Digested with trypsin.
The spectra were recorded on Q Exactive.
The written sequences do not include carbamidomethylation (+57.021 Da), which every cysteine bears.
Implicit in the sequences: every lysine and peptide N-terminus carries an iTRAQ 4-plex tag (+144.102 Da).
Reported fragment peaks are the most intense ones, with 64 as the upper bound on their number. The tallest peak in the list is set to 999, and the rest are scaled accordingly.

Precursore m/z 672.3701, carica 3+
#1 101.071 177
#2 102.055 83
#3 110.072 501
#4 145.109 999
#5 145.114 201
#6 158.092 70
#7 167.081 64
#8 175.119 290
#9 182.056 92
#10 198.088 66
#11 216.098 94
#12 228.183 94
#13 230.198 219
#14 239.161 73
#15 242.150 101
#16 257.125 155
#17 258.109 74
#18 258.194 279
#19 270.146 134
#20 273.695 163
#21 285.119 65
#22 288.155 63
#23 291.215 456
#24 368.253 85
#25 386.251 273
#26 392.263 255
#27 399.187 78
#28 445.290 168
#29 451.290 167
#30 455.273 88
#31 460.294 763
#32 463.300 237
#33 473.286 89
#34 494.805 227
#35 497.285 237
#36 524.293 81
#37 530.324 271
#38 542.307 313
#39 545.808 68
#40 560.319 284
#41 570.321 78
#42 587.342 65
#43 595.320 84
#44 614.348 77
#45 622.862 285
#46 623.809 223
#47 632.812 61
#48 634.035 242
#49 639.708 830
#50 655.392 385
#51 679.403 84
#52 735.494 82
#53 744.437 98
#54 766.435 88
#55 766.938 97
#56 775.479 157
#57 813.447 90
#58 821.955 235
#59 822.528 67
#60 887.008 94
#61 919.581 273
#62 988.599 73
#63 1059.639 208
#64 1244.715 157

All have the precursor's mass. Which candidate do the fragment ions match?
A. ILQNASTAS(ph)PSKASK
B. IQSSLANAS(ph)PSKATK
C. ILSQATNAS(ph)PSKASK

Which one? B, IQSSLANAS(ph)PSKATK. In terms of matched b and y ions, the counts are 2 for A, 13 for B and 2 for C.

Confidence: confident, 99%
Fragment ions:
| m/z | ion |
|---|---|
| 291.215 | y1 |
| 392.263 | y2 |
| 463.300 | y3 |
| 735.494 | y4 |
| 368.253 | y4++ |
| 822.528 | y5 |
| 919.581 | y6 |
| 460.294 | y6++ |
| 258.194 | b1 |
| 386.251 | b2 |
| 473.286 | b3 |
| 560.319 | b4 |
| 744.437 | b6 |
| 451.290 | y6-H2O++ |
| 988.599 | y7-H3PO4 |
| 494.805 | y7-H3PO4++ |
| 1059.639 | y8-H3PO4 |
| 530.324 | y8-H3PO4++ |
| 587.342 | y9-H3PO4++ |
| 1244.715 | y10-H3PO4 |
| 622.862 | y10-H3PO4++ |
| 679.403 | y11-H3PO4++ |
| 766.435 | y13-H3PO4++ |
| 455.273 | b3-H2O |
| 542.307 | b4-H2O |
| 655.392 | b5-H2O |
| 230.198 | a1 |
| 445.290 | a3 |
| 639.708 | precursor-H3PO4+++ |
| 198.088 | internal QS-H2O |
| 216.098 | internal QS |
| 257.125 | internal ANA |
| 270.146 | internal SSL-H2O |
| 288.155 | internal SSL |
| 101.071 | imm(Q) |
| 145.109 | cleaved tag |
| 766.938 | y13-H3PO4++ M+1 |